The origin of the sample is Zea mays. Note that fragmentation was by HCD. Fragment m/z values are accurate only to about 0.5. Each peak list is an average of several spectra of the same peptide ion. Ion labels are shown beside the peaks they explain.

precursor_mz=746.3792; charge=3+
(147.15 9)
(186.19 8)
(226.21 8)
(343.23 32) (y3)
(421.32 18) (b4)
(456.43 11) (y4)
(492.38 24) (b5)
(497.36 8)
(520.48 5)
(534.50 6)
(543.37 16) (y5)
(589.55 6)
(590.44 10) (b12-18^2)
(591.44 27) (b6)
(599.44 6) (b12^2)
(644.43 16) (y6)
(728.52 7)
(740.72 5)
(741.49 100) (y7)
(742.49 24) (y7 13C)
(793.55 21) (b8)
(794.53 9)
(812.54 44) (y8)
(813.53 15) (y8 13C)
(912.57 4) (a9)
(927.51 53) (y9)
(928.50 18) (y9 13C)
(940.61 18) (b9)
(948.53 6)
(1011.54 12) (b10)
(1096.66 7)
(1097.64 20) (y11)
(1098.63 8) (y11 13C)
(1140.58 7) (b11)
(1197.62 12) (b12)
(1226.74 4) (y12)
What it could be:
1. AVHIAVSDM[+15.9949]AEGLDAPTSLPAR - 0.99
Elemental formula: C95H157N27O33S
Monoisotopic mass: 2236.1158 Da
Intensity explained: 86%
Order not fixed by the main ion series: A1-I4, S7-D8, P20-R22